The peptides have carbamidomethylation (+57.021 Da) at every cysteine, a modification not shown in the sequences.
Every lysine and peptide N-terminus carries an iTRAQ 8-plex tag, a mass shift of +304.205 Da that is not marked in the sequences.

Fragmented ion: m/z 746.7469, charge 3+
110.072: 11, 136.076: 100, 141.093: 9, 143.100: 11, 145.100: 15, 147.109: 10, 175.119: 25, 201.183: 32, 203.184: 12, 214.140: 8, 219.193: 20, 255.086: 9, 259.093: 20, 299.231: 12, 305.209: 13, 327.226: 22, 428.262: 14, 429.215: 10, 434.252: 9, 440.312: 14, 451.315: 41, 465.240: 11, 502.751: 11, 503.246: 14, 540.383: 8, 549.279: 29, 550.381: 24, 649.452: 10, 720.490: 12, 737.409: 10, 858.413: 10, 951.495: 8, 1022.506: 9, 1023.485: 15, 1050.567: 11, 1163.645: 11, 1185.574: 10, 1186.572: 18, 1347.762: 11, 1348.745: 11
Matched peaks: 451.315 y1 | 550.381 y2 | 649.452 y3 | 720.490 y4 | 434.252 b1 | 549.279 b2 | 1022.506 b6 | 1185.574 b7 | 858.413 b5-NH3 | 136.076 immonium Y | 305.209 intact tag
Candidate peptides:
- EDPQTFYYAVAVVK, 99%
Modifications: only the fixed ones | Explained intensity: 40% | Bonds covered: 8 of 13 | Protein: Serotransferrin (TF, P02787) | Position in protein: 108-121 | Protein's organism: Homo sapiens | Neutral mass: 2237.219 Da

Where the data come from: Sample: Homo sapiens. Conditions of this sample: material: uterosacral ligament connective tissue. The sample was digested using trypsin. Data acquired on Q Exactive.